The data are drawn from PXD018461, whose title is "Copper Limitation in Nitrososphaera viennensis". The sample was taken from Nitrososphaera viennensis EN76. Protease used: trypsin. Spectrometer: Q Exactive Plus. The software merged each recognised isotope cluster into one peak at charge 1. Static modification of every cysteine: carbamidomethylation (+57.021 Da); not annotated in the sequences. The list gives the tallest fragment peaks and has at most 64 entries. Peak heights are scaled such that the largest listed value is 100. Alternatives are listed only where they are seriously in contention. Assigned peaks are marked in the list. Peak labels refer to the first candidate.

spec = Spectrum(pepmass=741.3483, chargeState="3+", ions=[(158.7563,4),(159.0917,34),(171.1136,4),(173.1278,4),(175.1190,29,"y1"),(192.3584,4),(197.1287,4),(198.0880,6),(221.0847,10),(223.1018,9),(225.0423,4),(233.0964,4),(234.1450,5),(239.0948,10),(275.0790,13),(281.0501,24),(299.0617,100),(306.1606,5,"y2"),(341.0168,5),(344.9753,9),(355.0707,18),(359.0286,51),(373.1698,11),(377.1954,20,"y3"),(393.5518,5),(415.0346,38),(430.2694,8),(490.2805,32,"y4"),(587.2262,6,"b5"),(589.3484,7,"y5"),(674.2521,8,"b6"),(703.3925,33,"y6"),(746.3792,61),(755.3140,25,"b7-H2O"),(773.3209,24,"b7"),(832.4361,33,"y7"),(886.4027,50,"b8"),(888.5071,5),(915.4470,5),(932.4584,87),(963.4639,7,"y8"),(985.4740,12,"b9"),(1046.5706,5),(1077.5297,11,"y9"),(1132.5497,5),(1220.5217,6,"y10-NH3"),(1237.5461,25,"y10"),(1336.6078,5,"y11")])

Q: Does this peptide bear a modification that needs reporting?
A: Negative.

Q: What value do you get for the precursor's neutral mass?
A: The value is 2221.023 Da, the product of (m/z − 1.00728) and 3.

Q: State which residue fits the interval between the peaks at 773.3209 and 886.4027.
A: The peaks are 113.0818 apart, matching leucine or isoleucine (L/I) with residue mass 113.0841.

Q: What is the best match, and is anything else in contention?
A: {"DYHGNSVIVCNMENVLAMR": 0.90}